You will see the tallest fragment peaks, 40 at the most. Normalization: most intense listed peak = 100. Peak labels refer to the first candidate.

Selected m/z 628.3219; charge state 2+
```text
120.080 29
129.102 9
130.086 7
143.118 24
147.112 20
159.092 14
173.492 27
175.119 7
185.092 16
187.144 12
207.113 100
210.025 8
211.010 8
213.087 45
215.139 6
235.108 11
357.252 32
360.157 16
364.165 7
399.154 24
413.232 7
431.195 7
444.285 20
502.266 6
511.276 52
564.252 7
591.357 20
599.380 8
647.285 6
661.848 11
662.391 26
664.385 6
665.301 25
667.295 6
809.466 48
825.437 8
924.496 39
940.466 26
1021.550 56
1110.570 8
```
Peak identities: y1 +K at 147.11, y3 +PL at 357.25, y4 +S at 444.29, y5 +F at 591.36, y6 +A at 662.39, y7 +F at 809.47, y8 +D at 924.50, y9 +P at 1021.55, y9++ at 511.28, b2 +SF at 235.11, b6 at 665.30, y1-H2O at 129.10, y1-NH3 at 130.09, y9-H2O++ at 502.27, b6-H2O at 647.29, a2 at 207.11, int(SP) at 185.09, int(PD) at 213.09, int(FPD) at 360.16, int(PDFA) at 431.20, Imm-F at 120.08
Best candidate: SFPDFAFSPLK
Confidence: 99%
Modified residues: none
Protein: Toll-like receptor 13 (Tlr13, Q6R5N8)
Measured neutral mass: 1254.629 Da
Order not fixed by the main ion series: S1-F2, P9-L10

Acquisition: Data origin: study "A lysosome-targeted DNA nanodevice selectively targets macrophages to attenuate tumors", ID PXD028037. The sample was prepared from Mus musculus. The protease used was trypsin. Spectra from Orbitrap Fusion Lumos, fragmentation method HCD.